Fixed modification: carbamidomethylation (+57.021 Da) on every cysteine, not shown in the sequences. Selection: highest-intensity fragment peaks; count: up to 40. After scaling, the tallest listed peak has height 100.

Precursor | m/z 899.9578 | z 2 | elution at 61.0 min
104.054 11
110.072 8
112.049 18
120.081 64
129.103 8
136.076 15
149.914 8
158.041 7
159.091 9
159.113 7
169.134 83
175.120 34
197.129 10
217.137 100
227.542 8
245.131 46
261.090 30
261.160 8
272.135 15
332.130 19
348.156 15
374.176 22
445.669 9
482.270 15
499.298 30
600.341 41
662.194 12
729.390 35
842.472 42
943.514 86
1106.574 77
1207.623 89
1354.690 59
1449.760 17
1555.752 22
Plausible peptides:
- LMEAFTYTLETPINR	99%
Modified residues: none; Elemental formula: C81H127N19O25S; Theoretical neutral mass: 1797.8971 Da; Share of listed intensity explained: 76%; Backbone bonds with an ion: 11 of 14; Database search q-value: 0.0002; From protein: Dentilisin component prcA like protein (prcA, S5ZVT0); Observed mass: 1797.901 Da
Labelled peaks:
- M immonium, 104.054
- F immonium, 120.081
- Y immonium, 136.076
- y1, 175.120
- a2, 217.137
- b2, 245.131
- int ME, 261.090
- y2-NH3, 272.135
- int EAF, 348.156
- b3, 374.176
- y4-NH3, 482.270
- y4, 499.298
- y5, 600.341
- y6, 729.390
- y7, 842.472
- y8, 943.514
- y9, 1106.574
- y10, 1207.623
- y11, 1354.690

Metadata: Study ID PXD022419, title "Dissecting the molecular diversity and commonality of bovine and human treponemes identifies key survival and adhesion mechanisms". Conditions of this sample: organism: Treponema pedis; material: cell pellet. The proteins were cleaved with trypsin. MS instrument: Q Exactive.